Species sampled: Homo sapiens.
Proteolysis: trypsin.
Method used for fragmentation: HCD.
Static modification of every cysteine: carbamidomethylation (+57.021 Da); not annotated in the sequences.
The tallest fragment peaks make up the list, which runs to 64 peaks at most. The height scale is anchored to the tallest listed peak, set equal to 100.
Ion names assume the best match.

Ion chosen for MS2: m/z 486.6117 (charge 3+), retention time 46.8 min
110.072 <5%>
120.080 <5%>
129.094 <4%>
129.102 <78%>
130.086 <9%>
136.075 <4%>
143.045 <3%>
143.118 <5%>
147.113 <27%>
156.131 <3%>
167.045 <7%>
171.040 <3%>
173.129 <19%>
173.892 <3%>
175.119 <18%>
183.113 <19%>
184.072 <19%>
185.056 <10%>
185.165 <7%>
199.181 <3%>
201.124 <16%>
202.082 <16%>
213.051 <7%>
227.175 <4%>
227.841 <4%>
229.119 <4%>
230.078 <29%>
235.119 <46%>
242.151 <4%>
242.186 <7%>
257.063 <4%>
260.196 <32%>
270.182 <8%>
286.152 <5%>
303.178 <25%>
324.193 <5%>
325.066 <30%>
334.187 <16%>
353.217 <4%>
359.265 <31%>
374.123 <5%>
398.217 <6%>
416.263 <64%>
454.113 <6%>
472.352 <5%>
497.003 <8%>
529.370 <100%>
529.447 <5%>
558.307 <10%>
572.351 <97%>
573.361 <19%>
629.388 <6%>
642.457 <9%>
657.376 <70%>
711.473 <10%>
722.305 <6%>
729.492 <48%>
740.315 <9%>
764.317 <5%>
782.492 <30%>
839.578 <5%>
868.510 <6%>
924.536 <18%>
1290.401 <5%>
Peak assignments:
147.113 y1 +K
260.196 y2 +L
359.265 y3 +V
472.352 y4 +L
529.370 y5 +G
642.457 y6 +L
729.492 y7 +S
230.078 b2 +ND
129.102 y1-18
130.086 y1-17
242.186 y2-18
711.473 y7-18
839.578 y8-18
213.051 b2-17
202.082 a2
270.182 GLV internal
374.123 DEE internal
Suggested sequence: NDEEIKSLGLVLK (99%)
Formula: C64H112N16O22 | Matched intensity: 39% | Cleavages seen: 8 of 12 | Organism: Homo sapiens | Measured neutral mass: 1456.813 Da